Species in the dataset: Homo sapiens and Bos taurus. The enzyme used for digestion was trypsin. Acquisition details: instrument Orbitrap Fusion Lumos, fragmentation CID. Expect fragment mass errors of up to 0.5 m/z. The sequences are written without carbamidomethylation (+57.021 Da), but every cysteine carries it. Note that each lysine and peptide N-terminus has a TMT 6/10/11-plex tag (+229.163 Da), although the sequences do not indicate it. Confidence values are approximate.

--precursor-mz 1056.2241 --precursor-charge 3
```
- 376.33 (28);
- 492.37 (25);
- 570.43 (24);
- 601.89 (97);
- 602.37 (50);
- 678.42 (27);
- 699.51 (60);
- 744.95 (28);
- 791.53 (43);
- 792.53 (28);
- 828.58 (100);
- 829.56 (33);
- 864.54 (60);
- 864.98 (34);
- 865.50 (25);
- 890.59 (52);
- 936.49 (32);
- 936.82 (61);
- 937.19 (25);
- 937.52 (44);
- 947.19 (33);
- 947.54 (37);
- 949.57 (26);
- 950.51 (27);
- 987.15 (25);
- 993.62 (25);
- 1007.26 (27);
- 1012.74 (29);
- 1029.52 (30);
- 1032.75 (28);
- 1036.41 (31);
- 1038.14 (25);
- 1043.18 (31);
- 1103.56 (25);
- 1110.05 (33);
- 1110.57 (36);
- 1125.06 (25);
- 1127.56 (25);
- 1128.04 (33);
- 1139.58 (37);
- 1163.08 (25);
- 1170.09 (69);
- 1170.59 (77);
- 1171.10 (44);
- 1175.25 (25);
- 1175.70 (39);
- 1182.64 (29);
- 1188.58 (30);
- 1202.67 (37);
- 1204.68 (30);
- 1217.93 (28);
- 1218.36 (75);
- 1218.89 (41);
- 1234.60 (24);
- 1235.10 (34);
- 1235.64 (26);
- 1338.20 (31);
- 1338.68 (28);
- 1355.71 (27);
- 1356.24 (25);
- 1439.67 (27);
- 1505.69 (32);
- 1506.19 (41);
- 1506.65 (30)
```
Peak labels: y_3+ +SNR at 376.33; y_5+ +IL at 602.37; y_6+ +P at 699.51; y_7+ +E at 828.58; y_9+ +CD at 1103.56; y_13++ at 864.54; y_18++ at 1188.58; y_20++ +WL at 1338.20; b_2+ +YV at 492.37; b_3+ +W at 678.42; b_4+ +L at 791.53; b_5+ +V at 890.59; b_7+ +YE at 1182.64; b_13++ at 1032.75; b_15++ +CD at 1170.59; b_16++ +E at 1235.10; b_20++ or b_9+ at 1439.67; b_4+ isotope at 792.53; y_7+ isotope at 829.56
Putative IDs: {"YVWLVYEQEGPLKCDEPILSNR": 0.99}
Theoretical neutral mass: 3165.6575 Da | Error: -2.2 ppm | Share of listed intensity explained: 34% | Bond coverage: 11 of 21 | Measured neutral mass: 3165.650 Da | Order taken from the database: Y1-V2, Y6-E7, Q8-E9, G10-K13, C14-D15, S20-R22